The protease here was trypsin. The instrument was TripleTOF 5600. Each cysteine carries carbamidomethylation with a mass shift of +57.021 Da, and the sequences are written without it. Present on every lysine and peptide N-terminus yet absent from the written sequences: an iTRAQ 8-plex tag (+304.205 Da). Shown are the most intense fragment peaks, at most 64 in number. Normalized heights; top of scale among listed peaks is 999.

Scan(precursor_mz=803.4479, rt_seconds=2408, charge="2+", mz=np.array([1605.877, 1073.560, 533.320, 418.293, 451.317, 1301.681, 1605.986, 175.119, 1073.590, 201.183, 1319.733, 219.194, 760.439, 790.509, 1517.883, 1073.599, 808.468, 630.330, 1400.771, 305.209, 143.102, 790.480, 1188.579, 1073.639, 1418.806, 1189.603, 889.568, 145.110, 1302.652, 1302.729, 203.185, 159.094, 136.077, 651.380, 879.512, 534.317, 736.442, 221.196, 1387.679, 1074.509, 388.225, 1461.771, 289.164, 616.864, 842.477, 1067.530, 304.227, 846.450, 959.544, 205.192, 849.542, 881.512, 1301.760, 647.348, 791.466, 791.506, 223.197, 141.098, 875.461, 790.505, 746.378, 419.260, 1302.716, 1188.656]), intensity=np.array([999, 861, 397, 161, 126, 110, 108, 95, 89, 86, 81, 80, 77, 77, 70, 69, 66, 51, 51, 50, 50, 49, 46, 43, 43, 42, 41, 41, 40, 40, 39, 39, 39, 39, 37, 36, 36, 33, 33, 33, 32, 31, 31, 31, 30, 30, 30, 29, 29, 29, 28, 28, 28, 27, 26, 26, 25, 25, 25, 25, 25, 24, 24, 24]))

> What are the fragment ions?
y1 175.119 | y5 647.348 | y6 760.439 | y9 1073.560 | y10 1188.579 | b1 418.293 | b2 533.320 | b5 846.450 | b6 959.544 | y5-NH3 630.330 | precursor 1605.877

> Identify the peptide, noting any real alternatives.
LDPSELPFLDR, probability 95%
Likely co-fragmented peptide: YRPGMPILSVVVPEIK (3+), giving y1 451.317 | y5 889.568 | b9 1319.733 | b10 1418.806 | b11 1517.883